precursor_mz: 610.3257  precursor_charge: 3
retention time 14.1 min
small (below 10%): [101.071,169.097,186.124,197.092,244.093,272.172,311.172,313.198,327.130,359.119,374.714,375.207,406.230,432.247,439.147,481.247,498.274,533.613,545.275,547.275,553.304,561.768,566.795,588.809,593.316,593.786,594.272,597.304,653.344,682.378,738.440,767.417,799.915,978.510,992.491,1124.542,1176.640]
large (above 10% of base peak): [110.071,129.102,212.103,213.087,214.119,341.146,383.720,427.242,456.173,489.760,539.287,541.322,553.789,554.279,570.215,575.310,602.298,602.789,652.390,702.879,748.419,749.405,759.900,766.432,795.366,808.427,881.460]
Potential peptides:
1) VNPNVEAGTHKYITTGK	near certain, 99%
Modified residues: none
Theoretical neutral mass: 1827.9479 Da
Precursor error: +4.0 ppm
Explained intensity: 21%
Bond coverage: 8 of 16
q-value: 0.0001
From protein: Diaminopimelate decarboxylase (lysA, B2UQ22)
Location: 150-166
Neutral mass: 1827.955 Da
Explained peaks: imm(H) 110.07, y1-H2O 129.10, a2 186.12, b2-NH3 197.09, b2 214.12, b3 311.17, y4 406.23, y15 3+ 539.29, y10 2+ 553.30, y12 2+ 653.34, y6 682.38, y13 2+ 702.88, y14 2+ 759.90, y15-NH3 2+ 799.92, y15 2+ 808.43, y11 1176.64

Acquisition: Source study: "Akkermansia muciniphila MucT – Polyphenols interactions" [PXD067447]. The analysed material came from Akkermansia muciniphila ATCC BAA-835. Sample details: strain: MucT (ATCC BAA-835); material: cells; medium: basal medium; treatment: vehicle control; time: 12 h. Proteolysis was carried out with trypsin. Acquisition: HCD on Orbitrap Exploris 480.